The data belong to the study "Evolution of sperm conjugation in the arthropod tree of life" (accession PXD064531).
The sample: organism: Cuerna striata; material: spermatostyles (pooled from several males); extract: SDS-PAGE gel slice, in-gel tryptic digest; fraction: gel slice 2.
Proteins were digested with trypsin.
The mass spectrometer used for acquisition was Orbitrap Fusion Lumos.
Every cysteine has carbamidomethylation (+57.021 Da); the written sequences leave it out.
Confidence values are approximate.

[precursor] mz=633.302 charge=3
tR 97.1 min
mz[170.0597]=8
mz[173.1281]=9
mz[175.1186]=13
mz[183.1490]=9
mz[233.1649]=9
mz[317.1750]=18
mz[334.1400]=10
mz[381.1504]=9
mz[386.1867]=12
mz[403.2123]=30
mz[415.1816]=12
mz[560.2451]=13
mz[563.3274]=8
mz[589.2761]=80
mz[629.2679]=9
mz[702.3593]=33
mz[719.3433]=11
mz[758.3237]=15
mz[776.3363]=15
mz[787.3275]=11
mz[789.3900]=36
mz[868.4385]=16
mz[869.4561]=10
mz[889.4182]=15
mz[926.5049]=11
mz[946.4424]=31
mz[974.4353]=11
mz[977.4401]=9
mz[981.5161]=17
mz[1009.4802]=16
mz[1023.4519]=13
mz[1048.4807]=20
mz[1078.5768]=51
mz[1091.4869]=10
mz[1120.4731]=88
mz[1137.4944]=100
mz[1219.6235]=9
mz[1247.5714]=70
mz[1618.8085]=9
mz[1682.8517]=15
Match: DQHFTFLGYSLGEPMR (99%)
Modifications: none | Formula: C86H124N22O25S | Share of listed intensity explained: 36% | Cleavages seen: 10 of 15 | Source protein: Uncharacterized protein (g.5067, A0A1B6G2R6) | Position in protein: 139-154 | Measured neutral mass: 1896.884 Da | Order not fixed by the main ion series: D1-H3, F4-T5, G12-E13, P14-M15
Fragment ions:
mz[170.0597]=8 ?
mz[173.1281]=9 ?
mz[175.1186]=13 y1
mz[183.1490]=9 ?
mz[233.1649]=9 ?
mz[317.1750]=18 ?
mz[334.1400]=10 ?
mz[381.1504]=9 b3
mz[386.1867]=12 y3-NH3
mz[403.2123]=30 y3
mz[415.1816]=12 ?
mz[560.2451]=13 ?
mz[563.3274]=8 ?
mz[589.2761]=80 y5
mz[629.2679]=9 b5
mz[702.3593]=33 y6
mz[719.3433]=11 ?
mz[758.3237]=15 b6-H2O
mz[776.3363]=15 b6
mz[787.3275]=11 ?
mz[789.3900]=36 y7
mz[868.4385]=16 ?
mz[869.4561]=10 ?
mz[889.4182]=15 b7
mz[926.5049]=11 ?
mz[946.4424]=31 b8
mz[974.4353]=11 ?
mz[977.4401]=9 ?
mz[981.5161]=17 ?
mz[1009.4802]=16 y9
mz[1023.4519]=13 ?
mz[1048.4807]=20 ?
mz[1078.5768]=51 ?
mz[1091.4869]=10 b9-H2O
mz[1120.4731]=88 ?
mz[1137.4944]=100 ?
mz[1219.6235]=9 ?
mz[1247.5714]=70 ?
mz[1618.8085]=9 ?
mz[1682.8517]=15 ?